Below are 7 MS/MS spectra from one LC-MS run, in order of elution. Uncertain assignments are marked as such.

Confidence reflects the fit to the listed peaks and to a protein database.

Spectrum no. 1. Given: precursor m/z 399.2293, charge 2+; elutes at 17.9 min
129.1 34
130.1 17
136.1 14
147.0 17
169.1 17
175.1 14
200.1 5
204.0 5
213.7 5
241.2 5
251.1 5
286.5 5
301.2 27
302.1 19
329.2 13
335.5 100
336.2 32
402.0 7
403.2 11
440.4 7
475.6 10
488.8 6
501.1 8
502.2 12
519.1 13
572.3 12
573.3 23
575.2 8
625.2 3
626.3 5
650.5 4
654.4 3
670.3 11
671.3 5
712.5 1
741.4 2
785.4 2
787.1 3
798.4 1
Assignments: [(147.0, "y1"), (204.0, "y2"), (301.2, "y3"), (501.1, "y5"), (251.1, "y5²⁺"), (572.3, "y6"), (286.5, "y6²⁺"), (335.5, "y7²⁺"), (129.1, "b2")]
What it could be: {"GAPAVTPGK": 0.95}
PTMs: none | Monoisotopic mass: 796.4443 Da | Intensity explained: 43%

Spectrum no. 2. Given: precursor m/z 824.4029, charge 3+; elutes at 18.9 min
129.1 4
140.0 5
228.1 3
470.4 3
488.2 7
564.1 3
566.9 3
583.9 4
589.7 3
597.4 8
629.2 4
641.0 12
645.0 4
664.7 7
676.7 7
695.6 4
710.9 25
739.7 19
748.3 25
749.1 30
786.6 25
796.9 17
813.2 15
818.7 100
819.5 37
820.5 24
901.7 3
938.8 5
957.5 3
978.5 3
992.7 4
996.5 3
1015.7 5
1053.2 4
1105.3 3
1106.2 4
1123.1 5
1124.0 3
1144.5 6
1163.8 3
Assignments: [(488.2, "y4"), (1015.7, "y9"), (1144.5, "y10"), (629.2, "y11²⁺"), (228.1, "b2"), (664.7, "b11²⁺"), (992.7, "b17²⁺"), (129.1, "y1-H2O"), (748.3, "y13-H2O²⁺"), (749.1, "y19³⁺ or y13-NH3²⁺"), (818.7, "precursor-H2O³⁺")]
What it could be: {"QVEKNDEDQKIEQDGVKPEDK": 0.75}

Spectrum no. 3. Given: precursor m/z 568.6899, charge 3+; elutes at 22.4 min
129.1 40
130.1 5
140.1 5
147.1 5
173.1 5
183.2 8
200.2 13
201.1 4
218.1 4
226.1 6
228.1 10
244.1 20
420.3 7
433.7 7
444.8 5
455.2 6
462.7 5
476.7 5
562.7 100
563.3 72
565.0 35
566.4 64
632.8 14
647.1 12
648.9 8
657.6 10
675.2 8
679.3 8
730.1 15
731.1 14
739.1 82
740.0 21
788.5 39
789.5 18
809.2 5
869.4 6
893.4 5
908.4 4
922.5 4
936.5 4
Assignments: [(147.1, "y1"), (244.1, "y2"), (675.2, "y12²⁺"), (739.1, "y13²⁺"), (788.5, "y14²⁺"), (228.1, "b2"), (129.1, "y1-H2O"), (226.1, "y2-H2O"), (730.1, "y13-H2O²⁺"), (200.2, "a2")]
What it could be: {"KVQKPLLQAPFLPPK": 0.45}

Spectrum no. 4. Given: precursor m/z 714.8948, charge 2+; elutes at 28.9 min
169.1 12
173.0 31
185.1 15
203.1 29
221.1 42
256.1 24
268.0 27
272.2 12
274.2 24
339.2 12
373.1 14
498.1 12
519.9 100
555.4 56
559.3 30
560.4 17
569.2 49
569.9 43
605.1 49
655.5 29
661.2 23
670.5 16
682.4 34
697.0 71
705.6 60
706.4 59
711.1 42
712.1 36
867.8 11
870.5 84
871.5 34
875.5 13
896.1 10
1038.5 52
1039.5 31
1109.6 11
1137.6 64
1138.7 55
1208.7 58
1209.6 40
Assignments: [(221.1, "y2"), (559.3, "y6"), (870.5, "b8"), (1038.5, "b10"), (519.9, "b10²⁺"), (1137.6, "b11"), (1208.7, "b12"), (605.1, "b12²⁺"), (655.5, "b13²⁺"), (203.1, "y2-H2O"), (274.2, "y3-H2O"), (373.1, "y4-H2O"), (169.1, "b2-H2O"), (268.0, "b3-H2O"), (1109.6, "a11"), (705.6, "precursor-H2O²⁺"), (871.5, "b8 M+1"), (1039.5, "b10 M+1"), (1138.7, "b11 M+1"), (1209.6, "b12 M+1")]
What it could be: {"VSVQRTQAPAVATT": 0.85}
PTMs: none | Monoisotopic mass: 1427.7732 Da | Intensity explained: 59%

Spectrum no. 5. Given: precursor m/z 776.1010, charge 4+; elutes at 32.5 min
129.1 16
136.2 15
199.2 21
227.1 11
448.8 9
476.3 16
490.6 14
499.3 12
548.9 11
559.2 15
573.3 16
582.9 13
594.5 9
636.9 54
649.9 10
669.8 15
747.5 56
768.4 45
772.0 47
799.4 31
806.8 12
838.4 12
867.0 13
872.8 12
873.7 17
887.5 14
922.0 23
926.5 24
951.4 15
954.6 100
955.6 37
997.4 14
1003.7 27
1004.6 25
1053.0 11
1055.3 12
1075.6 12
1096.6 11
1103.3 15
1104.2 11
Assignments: none
What it could be: none found

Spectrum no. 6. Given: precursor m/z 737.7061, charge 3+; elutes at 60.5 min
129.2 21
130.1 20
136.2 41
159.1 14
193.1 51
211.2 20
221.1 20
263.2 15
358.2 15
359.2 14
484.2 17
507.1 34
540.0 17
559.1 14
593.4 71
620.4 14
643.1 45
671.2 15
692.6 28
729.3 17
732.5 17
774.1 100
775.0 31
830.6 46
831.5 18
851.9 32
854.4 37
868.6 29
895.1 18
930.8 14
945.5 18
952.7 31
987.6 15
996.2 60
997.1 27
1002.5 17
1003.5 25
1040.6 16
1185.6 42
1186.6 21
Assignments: [(1185.6, "y10"), (593.4, "y10²⁺"), (643.1, "y11²⁺"), (692.6, "y12²⁺"), (774.1, "y13²⁺"), (830.6, "y14²⁺"), (895.1, "y15²⁺"), (952.7, "y16²⁺"), (996.2, "y17²⁺"), (221.1, "b2"), (129.2, "y1-H2O"), (193.1, "a2"), (136.2, "imm. Y"), (1186.6, "y10 M+1")]
What it could be: {"GYSDEIYVVPDDSQNRIIK": 0.95}
PTMs: none | Monoisotopic mass: 2210.0855 Da | Intensity explained: 53%

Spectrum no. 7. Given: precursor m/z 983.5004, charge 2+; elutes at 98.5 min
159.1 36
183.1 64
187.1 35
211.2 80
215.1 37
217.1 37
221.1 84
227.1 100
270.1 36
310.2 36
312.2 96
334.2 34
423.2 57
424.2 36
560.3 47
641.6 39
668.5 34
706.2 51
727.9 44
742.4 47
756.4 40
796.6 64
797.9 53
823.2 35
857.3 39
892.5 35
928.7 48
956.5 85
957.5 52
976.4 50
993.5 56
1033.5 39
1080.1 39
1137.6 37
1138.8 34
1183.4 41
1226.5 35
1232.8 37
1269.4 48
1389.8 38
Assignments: none
What it could be: no confident match

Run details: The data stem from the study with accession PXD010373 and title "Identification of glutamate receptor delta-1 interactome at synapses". Biological source: Mus musculus. The study maps proteins that bind the glutamate receptor delta-1 (GluD1) at developing synapses, to explain how it organises inhibitory synapses. GluD1 was immunoprecipitated from synaptic membrane fractions of postnatal day 15 mouse brains in three independent replicates, each compared with a control pull-down using total rabbit IgG. Synaptic membranes from P15 brains; IP with anti-GluD1 or rabbit IgG cross-linked to protein G magnetic beads; on-bead trypsin/LysC digestion, C18 StageTip; nanoLC C18 50 cm, 100 min gradient; Orbitrap Fusion, HCD, ion trap MS/MS. Conditions of this sample: strain: Swiss; material: brain synaptic membrane fraction; time: postnatal day 15; extract: immunoprecipitation, on-bead tryptic digest. The sample was digested using trypsin. How were the spectra acquired? On Orbitrap Fusion Lumos, using HCD. Low-resolution MS/MS; allow 0.5 m/z on fragment masses.